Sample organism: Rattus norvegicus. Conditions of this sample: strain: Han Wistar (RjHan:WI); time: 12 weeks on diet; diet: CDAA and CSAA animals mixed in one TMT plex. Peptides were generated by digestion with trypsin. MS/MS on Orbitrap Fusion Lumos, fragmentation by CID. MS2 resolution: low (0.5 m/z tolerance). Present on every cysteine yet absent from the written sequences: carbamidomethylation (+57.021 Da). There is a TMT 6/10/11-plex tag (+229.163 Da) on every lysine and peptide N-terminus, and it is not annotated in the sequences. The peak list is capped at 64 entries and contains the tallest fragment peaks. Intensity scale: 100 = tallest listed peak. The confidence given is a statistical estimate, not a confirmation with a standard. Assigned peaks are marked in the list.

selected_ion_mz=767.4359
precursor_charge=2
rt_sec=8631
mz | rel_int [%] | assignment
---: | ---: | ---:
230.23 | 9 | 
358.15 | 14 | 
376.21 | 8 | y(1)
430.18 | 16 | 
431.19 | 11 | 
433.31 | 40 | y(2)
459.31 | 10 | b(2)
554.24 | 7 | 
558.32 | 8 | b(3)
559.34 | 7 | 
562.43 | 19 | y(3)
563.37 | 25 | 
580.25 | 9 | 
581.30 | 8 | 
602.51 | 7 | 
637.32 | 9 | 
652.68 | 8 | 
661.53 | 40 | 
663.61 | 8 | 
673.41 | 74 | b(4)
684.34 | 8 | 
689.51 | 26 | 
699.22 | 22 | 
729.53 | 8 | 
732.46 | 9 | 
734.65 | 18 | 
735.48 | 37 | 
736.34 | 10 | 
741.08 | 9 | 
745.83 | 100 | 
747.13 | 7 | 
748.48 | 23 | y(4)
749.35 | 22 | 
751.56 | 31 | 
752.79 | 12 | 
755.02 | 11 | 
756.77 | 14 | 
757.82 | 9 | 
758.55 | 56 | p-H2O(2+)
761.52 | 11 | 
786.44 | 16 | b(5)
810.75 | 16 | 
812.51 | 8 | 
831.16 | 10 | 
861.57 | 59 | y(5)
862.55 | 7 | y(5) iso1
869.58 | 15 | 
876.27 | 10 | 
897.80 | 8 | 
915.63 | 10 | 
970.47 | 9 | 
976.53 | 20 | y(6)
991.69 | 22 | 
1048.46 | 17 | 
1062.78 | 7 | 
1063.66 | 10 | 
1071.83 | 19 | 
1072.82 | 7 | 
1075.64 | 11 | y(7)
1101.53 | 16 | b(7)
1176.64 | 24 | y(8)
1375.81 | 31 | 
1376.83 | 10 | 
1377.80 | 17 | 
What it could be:
* QTVDLWEGK | 0.99
Modifications: only the fixed ones | Formula: C64[13C]8H114N14[15N]2O20 | Calculated mass: 1532.8604 Da | Specificity: one end was not made by the enzyme